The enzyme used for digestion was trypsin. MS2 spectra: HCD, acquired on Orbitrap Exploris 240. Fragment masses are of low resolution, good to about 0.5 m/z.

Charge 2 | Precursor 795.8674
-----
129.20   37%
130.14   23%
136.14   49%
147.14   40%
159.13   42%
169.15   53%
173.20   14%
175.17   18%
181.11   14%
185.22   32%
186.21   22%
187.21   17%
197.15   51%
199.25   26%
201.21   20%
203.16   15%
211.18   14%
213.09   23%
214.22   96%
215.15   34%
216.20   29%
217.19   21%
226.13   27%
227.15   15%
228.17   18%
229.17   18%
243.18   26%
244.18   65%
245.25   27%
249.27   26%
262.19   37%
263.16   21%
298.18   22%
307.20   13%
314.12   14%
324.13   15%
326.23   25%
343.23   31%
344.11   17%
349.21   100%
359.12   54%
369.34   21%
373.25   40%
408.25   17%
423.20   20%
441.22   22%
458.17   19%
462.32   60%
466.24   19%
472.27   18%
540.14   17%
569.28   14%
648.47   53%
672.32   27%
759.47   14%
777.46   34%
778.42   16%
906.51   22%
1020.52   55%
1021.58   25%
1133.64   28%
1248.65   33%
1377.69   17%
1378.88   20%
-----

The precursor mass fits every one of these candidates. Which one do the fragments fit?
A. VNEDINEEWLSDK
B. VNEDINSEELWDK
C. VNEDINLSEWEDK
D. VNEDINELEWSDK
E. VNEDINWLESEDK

VNEDINEEWLSDK, option A. Matching b and y ions: 14 for A, 10 for B, 10 for C, 12 for D and 10 for E.

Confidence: 99%
Peaks accounted for: y3 at 349.21, b2 at 214.22, y2-18 at 244.18, y4 at 462.32, y8 at 1020.52, y5 at 648.47, b2-17 at 197.15, immonium W at 159.13, y1 at 147.14, y1-18 at 129.20, y2 at 262.19, y6 at 777.46, y10 at 1248.65, b3 at 343.23, y9 at 1133.64, y8 isotope at 1021.58, b3-17 at 326.23, y7 at 906.51, b4-17 at 441.22, b4 at 458.17, y11 at 1377.69, y6 isotope at 778.42, y6-18 at 759.47